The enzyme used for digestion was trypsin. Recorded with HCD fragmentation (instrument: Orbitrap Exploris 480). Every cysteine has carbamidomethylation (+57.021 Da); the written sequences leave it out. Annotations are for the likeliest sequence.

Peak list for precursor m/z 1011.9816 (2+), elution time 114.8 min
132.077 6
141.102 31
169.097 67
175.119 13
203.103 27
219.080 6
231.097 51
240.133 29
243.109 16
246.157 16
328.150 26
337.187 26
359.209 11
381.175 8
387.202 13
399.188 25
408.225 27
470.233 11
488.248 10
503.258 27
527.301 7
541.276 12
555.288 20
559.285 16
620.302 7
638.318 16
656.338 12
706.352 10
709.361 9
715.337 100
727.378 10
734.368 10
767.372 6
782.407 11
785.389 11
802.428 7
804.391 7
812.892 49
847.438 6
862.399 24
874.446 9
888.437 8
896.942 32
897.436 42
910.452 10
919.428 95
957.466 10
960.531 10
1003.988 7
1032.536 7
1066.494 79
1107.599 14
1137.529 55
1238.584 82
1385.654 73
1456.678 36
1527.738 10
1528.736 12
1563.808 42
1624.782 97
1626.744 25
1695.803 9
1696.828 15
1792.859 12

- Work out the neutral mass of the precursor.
  The expression (m/z − 1.00728) × 2 evaluates to 2021.949 Da.

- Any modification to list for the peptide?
  No modification to report.

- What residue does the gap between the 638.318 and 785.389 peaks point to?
  The difference is 147.071, which corresponds to phenylalanine (F), residue mass 147.068.

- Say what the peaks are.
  {"141.10": "PA-CO internal", "169.10": "PA internal", "175.12": "y(1)", "203.10": "a(2)", "231.10": "b(2)", "240.13": "APA internal", "246.16": "y(2)", "328.15": "b(3)", "337.19": "PAPA internal", "381.18": "b(4)-H2O", "387.20": "PAAF internal", "399.19": "b(4)", "408.23": "PAPAA internal", "488.25": "PAAFT internal", "503.26": "y(4)", "559.29": "PAAFTA internal", "620.30": "b(7)-H2O", "638.32": "b(7)", "715.34": "y(6)", "767.37": "b(8)-H2O", "785.39": "b(8)", "804.39": "y(15)-NH3^2+", "812.89": "y(15)^2+", "862.40": "y(7)", "888.44": "y(17)-NH3^2+", "896.94": "y(17)^2+", "897.44": "y(17)^2+ M+1", "919.43": "y(8)", "957.47": "b(10)", "1066.49": "y(9)", "1137.53": "y(10)", "1238.58": "y(11)", "1385.65": "y(12)", "1456.68": "y(13)", "1527.74": "y(14)", "1528.74": "y(14) M+1", "1624.78": "y(15)", "1695.80": "y(16)", "1792.86": "y(17)"}

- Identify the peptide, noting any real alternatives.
  TEPAPAAFTAFGFPDQEAR, 99%

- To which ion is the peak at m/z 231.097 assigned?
  The ion b(2) accounts for m/z 231.097: the first 2 residues (TE), charge 1+.

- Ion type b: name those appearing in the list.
  b2, b3, b4, b7, b8 and b10.

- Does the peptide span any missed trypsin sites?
  Missed cleavages: none.

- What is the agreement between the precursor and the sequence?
  The calculated value is m/z 1011.9814, and the resulting error is +0.2 ppm.